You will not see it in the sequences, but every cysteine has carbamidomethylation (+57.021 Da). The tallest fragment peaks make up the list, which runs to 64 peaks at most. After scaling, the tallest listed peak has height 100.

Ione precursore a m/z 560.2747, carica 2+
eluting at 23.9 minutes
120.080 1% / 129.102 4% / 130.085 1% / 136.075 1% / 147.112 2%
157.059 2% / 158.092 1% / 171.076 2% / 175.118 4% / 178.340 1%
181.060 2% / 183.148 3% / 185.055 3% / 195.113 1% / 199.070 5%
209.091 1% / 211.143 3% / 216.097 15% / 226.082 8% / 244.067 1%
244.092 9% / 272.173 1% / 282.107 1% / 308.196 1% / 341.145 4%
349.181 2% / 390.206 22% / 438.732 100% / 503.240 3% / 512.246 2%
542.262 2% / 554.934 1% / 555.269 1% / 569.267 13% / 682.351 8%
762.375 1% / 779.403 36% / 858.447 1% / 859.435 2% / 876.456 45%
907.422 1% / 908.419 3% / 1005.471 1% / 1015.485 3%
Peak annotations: 136.075 is Imm-Y, 158.092 is y1-NH3, 175.118 is y1, 183.148 is int(PL-CO), 195.113 is int(PP), 211.143 is int(PL), 216.097 is a2, 226.082 is b2-H2O, 244.092 is b2, 308.196 is int(PPL), 341.145 is b3, 349.181 is y3, 390.206 is y7++, 438.732 is y8++, 512.246 is y4, 569.267 is y5, 682.351 is y6, 762.375 is y7-NH3, 779.403 is y7, 858.447 is y8-H2O, 859.435 is y8-NH3, 876.456 is y8
Best hit: NEPPLGYSSR
P(correct): 0.99
Other candidates: none close
PTMs: none | Calculated mass: 1118.5356 Da | Error: -0.7 ppm | Explained intensity: 87% | Bonds covered: 7 of 9 | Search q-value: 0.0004 | Neutral mass: 1118.535 Da

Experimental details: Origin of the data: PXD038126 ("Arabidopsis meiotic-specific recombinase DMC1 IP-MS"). Species sampled: Arabidopsis thaliana. Conditions of this sample: treatment: anti-FLAG immunoprecipitation. The proteins had been digested by trypsin. Fragmentation by HCD; spectra measured on Orbitrap Fusion Lumos.